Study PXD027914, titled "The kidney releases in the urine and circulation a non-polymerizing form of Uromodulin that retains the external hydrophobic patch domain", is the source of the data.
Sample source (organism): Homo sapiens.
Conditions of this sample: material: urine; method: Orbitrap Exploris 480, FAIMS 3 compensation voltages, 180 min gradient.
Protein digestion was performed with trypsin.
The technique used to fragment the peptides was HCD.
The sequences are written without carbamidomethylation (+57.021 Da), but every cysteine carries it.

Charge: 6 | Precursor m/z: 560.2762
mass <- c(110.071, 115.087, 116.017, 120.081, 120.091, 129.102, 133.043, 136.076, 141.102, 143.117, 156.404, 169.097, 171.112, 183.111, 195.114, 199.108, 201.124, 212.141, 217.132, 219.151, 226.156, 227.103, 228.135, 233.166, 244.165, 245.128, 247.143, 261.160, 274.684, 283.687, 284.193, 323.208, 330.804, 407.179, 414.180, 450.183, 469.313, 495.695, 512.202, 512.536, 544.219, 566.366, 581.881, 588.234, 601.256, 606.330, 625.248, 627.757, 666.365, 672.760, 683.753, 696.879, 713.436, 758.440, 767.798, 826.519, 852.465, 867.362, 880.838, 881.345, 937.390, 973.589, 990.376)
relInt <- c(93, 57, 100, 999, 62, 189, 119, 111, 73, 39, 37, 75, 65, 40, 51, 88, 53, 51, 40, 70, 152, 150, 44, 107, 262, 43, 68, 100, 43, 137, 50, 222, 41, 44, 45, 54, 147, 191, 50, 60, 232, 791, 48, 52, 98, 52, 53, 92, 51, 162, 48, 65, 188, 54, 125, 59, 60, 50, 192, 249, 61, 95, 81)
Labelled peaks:
120.08 imm F
566.37 y5
244.17 y2
881.35 b15++ iso1
323.21 int. PPK
880.84 b15++
129.10 y1-H2O
713.44 y6
226.16 y2-H2O
227.10 int. PE
469.31 y4
283.69 y5++
133.04 imm C(cam)
233.17 int. FL-CO
261.16 int. FL
973.59 y8
199.11 int. TP
169.10 int. PA
141.10 int. PA-CO
219.15 int. VF-CO
247.14 int. VF
171.11 int. LG
826.52 y7
195.11 int. PP
228.14 int. LGG
245.13 int. FP
143.12 int. LG-CO
Interpretation: SCDTPPPCPRCPAPELLGGPSVFLFPPKPK, carrying a potassium ion in place of a proton (+37.956 Da) at an undetermined site
How sure: uncertain
Precursor neutral mass: 3355.614 Da